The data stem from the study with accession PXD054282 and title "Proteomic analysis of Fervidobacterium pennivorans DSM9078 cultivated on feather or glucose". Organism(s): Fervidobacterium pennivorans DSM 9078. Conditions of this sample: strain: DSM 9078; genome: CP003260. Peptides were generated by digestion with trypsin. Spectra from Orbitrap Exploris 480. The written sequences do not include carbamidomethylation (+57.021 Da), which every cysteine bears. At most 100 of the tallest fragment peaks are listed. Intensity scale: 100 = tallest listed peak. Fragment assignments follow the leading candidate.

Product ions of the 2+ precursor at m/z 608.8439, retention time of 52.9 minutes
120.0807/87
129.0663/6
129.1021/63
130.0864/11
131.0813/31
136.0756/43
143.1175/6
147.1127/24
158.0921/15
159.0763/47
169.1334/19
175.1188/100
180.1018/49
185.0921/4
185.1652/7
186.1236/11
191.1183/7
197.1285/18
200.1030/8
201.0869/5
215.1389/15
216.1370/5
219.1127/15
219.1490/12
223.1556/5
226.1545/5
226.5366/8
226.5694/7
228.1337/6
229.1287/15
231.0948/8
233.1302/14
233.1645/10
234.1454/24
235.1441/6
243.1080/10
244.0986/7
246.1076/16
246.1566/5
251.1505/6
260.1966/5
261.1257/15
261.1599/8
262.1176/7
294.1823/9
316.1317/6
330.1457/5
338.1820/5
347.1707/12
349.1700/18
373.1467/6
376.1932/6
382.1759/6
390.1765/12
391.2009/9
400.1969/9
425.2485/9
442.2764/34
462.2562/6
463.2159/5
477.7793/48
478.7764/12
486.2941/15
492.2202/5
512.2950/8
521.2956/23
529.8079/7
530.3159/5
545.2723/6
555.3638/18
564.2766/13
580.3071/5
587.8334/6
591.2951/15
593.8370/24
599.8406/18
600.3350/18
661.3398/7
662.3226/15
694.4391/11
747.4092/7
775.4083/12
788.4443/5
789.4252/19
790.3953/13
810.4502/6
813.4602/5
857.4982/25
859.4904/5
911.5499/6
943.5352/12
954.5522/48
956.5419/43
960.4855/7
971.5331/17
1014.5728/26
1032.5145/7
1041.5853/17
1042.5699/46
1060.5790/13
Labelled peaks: 175.1188 -> y1 +R, 246.1566 -> y2 +A, 442.2764 -> y4 +PV, 555.3638 -> y5 +I, 486.2941 -> y8^2 +PYR, 529.8079 -> y9^2 +S, 159.0763 -> b2 +SA, 246.1076 -> b3 +S, 662.3226 -> b6 +PYR, 775.4083 -> b7 +I, 971.5331 -> b9 +PV, 1042.5699 -> b10 +A, 158.0921 -> y1-NH3, 229.1287 -> y2-NH3, 425.2485 -> y4-NH3, 694.4391 -> y6-NH3, 857.4982 -> y7-NH3, 954.5522 -> y8-NH3, 477.7793 -> y8-NH3^2, 1041.5853 -> y9-NH3, 521.2956 -> y9-NH3^2, 131.0813 -> a2, 747.4092 -> a7, 943.5352 -> a9, 1014.5728 -> a10, 599.8406 -> precursor-H2O^2, 600.3350 -> precursor-NH3^2, 169.1334 -> internal PV-CO, 185.0921 -> internal SP, 197.1285 -> internal PV, 136.0756 -> immonium Y
Putative peptide: SASPYRIPVAR
Est. probability: 99%
Chemical formula: C54H89N17O15 | Theoretical neutral mass: 1215.6724 Da | Precursor mass error: +0.7 ppm | Matched intensity: 47% | Bond coverage: 6 of 10 | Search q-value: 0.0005 | Source protein: Pyruvate, phosphate dikinase (Ferpe_0884, H9UBV4) | Position in protein: 859-869 | Protein's organism: Fervidobacterium pennivorans | Cleavage: one end was not made by the enzyme